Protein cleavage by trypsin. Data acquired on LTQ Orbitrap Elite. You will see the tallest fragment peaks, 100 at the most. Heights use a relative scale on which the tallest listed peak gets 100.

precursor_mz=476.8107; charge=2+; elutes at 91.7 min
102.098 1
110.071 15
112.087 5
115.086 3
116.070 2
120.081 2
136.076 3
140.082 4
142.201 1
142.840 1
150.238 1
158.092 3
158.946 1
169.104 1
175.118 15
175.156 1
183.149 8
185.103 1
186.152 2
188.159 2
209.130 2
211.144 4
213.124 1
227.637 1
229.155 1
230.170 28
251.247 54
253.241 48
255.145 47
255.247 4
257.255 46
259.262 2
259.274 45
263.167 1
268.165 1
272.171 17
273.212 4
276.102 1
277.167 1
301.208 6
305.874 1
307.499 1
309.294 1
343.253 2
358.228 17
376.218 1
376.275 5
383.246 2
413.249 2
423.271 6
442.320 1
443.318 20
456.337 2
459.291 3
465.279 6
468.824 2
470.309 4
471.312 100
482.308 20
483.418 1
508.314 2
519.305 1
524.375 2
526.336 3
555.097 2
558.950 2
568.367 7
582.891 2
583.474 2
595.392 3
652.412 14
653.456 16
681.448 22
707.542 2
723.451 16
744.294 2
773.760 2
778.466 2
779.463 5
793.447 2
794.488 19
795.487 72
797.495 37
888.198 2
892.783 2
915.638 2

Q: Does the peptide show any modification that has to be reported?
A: The answer is yes: a TMT 6/10/11-plex tag on the N-terminus.

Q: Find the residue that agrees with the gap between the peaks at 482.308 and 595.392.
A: Observed 113.084, residue mass 113.084, matched to leucine or isoleucine (L/I).

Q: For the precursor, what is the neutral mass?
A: In daltons, 951.607, from (m/z − 1.00728) × 2.

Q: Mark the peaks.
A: 175.118 y1 | 272.171 y2 | 482.308 y4 | 595.392 y5 | 652.412 y6 | 301.208 b1 | 358.228 b2 | 471.312 b3 | 568.367 b4 | 681.448 b5 | 158.092 y1-17 | 255.145 y2-17 | 465.279 y4-17 | 273.212 a1 | 443.318 a3 | 653.456 a5 | 268.165 int. GIP | 112.087 immonium R-17 | 230.170 cleaved tag

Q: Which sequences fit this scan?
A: [TMT6plex]-AGIPIPR
How sure: very strong, 99%
Next best: none

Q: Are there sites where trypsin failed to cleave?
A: Zero missed sites.